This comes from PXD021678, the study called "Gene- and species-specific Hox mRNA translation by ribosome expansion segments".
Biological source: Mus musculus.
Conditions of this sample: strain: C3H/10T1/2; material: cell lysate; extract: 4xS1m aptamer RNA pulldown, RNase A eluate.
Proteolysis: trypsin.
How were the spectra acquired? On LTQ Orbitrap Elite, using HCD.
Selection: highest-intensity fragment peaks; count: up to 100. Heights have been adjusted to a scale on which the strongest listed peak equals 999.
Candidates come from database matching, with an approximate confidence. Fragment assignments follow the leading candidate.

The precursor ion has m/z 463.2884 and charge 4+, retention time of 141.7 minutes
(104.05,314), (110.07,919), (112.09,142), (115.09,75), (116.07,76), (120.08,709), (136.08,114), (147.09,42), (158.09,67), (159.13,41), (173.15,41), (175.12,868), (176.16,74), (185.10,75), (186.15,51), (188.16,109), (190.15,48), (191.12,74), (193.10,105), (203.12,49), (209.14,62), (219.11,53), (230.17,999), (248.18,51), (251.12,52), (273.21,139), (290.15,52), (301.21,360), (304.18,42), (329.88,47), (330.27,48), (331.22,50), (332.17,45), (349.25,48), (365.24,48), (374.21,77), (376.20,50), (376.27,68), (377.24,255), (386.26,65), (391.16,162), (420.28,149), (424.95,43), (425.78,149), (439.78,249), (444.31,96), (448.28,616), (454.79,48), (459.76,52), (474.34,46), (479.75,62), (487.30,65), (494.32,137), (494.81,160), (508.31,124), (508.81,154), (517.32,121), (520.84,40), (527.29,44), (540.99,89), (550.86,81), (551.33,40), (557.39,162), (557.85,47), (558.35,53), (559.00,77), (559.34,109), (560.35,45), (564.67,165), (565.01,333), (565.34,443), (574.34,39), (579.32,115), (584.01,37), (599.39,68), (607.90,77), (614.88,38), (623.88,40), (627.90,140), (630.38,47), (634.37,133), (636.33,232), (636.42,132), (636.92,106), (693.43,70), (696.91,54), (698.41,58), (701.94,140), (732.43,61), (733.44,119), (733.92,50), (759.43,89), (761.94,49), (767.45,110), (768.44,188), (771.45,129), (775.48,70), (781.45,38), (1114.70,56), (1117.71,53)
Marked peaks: 175.12 (y1 +R), 290.15 (y2 +D), 607.90 (y6^2), 636.42 (y7^2 +G), 701.94 (y8^2 +M), 775.48 (y9^2 +F), 517.32 (y9^3), 301.21 (b1 +[TMT6plex]-A), 448.28 (b2 +F), 579.32 (b3 +M), 636.33 (b4 +G), 559.34 (b9^3), 158.09 (y1-NH3), 630.38 (y3-NH3), 494.32 (y4-NH3^2), 550.86 (y5-NH3^2), 599.39 (y6-NH3^2), 627.90 (y7-NH3^2), 693.43 (y8-NH3^2), 273.21 (a1), 420.28 (a2), 551.33 (a3), 104.05 (imm M), 112.09 (imm R-NH3), 120.08 (imm F), 230.17 (intact tag), 494.81 (y4-NH3^2+i)
Plausible peptides:
1) [TMT6plex]-AFMGPLK[TMT6plex]K[TMT6plex]DR, confident, 98%
Modified residues: a TMT 6/10/11-plex tag on the N-terminus, a TMT 6/10/11-plex tag on K7 and a TMT 6/10/11-plex tag on K8 | Chemical formula: C76[13C]12H147N18[15N]3O19S | Calculated mass: 1849.1216 Da | Precursor error: +1.5 ppm | Neutral mass: 1849.124 Da
Probably co-isolated: [TMT6plex]-FSGK[TMT6plex]HVVFIAQR [z=4] - 374.21 (y3), 487.30 (y4), 634.37 (y5), 733.44 (y6)